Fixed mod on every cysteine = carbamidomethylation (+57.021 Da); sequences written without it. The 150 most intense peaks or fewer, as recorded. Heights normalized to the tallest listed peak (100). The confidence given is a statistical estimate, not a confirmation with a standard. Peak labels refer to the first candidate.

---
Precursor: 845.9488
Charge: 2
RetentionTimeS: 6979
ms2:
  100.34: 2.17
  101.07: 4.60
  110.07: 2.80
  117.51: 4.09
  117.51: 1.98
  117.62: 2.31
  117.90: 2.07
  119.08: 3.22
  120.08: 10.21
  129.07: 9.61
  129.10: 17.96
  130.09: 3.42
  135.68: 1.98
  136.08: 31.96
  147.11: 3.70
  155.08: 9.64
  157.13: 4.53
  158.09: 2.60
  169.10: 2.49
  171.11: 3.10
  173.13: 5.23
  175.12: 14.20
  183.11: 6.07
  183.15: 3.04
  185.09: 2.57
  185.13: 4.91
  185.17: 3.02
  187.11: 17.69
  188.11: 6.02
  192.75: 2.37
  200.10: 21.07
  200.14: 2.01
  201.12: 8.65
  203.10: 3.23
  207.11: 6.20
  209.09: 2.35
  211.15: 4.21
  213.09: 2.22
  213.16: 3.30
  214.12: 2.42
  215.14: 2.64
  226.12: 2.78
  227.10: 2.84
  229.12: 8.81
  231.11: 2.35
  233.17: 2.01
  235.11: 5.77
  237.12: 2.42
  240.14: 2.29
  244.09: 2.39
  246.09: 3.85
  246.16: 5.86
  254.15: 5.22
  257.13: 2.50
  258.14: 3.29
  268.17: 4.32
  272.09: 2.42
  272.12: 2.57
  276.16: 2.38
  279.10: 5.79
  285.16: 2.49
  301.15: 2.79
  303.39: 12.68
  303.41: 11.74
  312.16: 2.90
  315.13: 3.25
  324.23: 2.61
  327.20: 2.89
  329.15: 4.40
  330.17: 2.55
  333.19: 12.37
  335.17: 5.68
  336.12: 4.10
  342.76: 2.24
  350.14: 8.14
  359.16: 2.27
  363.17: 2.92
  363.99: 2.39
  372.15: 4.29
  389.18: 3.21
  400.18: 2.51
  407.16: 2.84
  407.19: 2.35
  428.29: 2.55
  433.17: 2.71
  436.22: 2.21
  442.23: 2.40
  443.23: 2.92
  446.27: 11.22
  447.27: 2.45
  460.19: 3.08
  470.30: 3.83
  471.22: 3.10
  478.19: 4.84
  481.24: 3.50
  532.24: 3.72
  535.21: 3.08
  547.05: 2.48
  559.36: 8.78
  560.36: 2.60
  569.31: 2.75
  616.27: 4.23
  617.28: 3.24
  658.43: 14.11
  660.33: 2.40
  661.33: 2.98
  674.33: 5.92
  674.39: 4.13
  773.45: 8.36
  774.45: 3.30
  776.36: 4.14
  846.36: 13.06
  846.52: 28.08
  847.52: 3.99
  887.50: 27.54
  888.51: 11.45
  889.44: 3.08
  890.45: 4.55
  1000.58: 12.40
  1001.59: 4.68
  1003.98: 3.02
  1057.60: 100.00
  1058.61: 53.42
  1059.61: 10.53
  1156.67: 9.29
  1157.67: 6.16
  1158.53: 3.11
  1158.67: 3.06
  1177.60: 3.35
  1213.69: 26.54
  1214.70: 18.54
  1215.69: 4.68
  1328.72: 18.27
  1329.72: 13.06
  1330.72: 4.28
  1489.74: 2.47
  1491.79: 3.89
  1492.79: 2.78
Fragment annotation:
a2 101.07
b2 129.07
Y immonium 136.08
y1-NH3 158.09
int(GI) 171.11
int(LS-CO) 173.13
y1 175.12
int(LS-H2O) 183.11
int(VI-CO) 185.17
b3 200.10
int(LS) 201.12
int(AY-CO) 207.11
int(VI) 213.16
int(GVG) 214.12
int(AY) 235.11
y2 246.16
int(DGV) 272.12
int(YD) 279.10
int(GIN) 285.16
int(GVGI) 327.20
int(NDV) 329.15
y3 333.19
a4 335.17
int(YDG) 336.12
int(AYD) 350.14
b4 363.17
int(GIND) 400.18
int(AYDG) 407.16
int(INDV) 442.23
y4 446.27
y4 iso1 447.27
b5-H2O 460.19
b5 478.19
b6 535.21
y5 559.36
y5 iso1 560.36
b7-H2O 616.27
b7-H2O iso1 617.28
y6 658.43
y7 773.45
y7 iso1 774.45
y8 887.50
y8 iso1 888.51
y9 1000.58
y9 iso1 1001.59
y10 1057.60
y10 iso1 1058.61
y10 iso2 1059.61
y11 1156.67
y11 iso1 1157.67
y11 iso2 1158.67
y12 1213.69
y12 iso1 1214.70
y12 iso2 1215.69
y13 1328.72
y13 iso1 1329.72
y13 iso2 1330.72
y14 1491.79
y14 iso1 1492.79
Top hit: GAAYDGVGINDVILSAR (confidence 99%)
Mods: none; Elemental formula: C73H119N21O25; Theoretical neutral mass: 1689.8686 Da; Explained intensity: 63%; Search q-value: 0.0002; Protein match: Protoporphyrinogen oxidase (Ppox, Q9U8D0); Location: 450-466; Precursor neutral mass: 1689.883 Da; Termini: one end was not made by the enzyme

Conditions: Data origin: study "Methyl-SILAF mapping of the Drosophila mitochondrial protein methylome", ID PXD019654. Taxonomy: Drosophila melanogaster. The digesting enzyme was trypsin. Note that fragmentation was by HCD.